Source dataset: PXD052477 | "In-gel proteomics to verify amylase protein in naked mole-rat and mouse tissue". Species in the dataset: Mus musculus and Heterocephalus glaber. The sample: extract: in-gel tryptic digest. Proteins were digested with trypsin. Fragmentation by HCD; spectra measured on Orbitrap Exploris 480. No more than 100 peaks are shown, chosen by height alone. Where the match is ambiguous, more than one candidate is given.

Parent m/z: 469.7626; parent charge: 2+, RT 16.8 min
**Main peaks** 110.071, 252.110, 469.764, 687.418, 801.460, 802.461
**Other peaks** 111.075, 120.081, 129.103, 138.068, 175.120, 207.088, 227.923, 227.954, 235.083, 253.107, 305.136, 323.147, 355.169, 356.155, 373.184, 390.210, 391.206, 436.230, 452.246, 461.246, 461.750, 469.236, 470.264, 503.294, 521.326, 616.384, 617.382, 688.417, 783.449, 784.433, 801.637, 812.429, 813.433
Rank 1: HNALLSQR (prob. 0.99)
Mass error: +1.4 ppm; Matched intensity: 82%; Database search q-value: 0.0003; From protein: Transmembrane protein 192 (TMEM192, A0A0P6JHB7)
Interpreted peaks: 175.120 y_1, 390.210 y_3, 503.294 y_4, 616.384 y_5, 687.418 y_6, 801.460 y_7, 252.110 b_2, 323.147 b_3, 436.230 b_4, 373.184 y_3-17, 783.449 y_7-18, 784.433 y_7-17, 235.083 b_2-17, 305.136 b_3-18, 461.246 p-17^2, 469.764 p^2, 110.071 imm. H, 111.075 imm. H M+1, 461.750 p-17^2 M+1, 470.264 p^2 M+1, 688.417 y_6 M+1, 802.461 y_7 M+1